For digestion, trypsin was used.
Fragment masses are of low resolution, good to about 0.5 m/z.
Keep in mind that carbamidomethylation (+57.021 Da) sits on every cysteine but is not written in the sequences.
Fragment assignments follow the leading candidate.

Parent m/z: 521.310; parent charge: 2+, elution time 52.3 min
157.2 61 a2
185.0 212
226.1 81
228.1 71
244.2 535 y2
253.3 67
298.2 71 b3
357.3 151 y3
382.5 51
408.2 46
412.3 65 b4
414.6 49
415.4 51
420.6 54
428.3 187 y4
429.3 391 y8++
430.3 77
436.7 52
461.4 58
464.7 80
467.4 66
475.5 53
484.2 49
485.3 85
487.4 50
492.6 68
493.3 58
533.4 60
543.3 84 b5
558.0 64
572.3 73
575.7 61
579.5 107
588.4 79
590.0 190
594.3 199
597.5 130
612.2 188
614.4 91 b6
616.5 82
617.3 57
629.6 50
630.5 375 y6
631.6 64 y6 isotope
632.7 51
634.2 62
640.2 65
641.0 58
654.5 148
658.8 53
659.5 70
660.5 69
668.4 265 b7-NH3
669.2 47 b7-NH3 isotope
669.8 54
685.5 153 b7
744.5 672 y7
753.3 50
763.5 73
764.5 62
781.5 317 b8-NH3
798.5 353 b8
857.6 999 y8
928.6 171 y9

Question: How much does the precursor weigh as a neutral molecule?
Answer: The m/z less the proton mass (1.00728), all multiplied by 2, is 1040.605 Da.

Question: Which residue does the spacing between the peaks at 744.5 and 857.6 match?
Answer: Gap of 113.1 observed, consistent with residue mass 113.1 for leucine or isoleucine (L/I).

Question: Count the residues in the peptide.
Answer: Residue count: 10.

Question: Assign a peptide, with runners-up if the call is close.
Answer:
* IALNMAAIPK: 99%

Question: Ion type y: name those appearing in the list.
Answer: y2, y3, y4, y6, y7, y8 and y9.

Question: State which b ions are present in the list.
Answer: b3, b4, b5, b6, b7 and b8.

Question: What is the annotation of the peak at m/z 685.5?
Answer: The annotation at m/z 685.5 is b7, which stands for the first 7 residues (IALNMAA), charge 1+.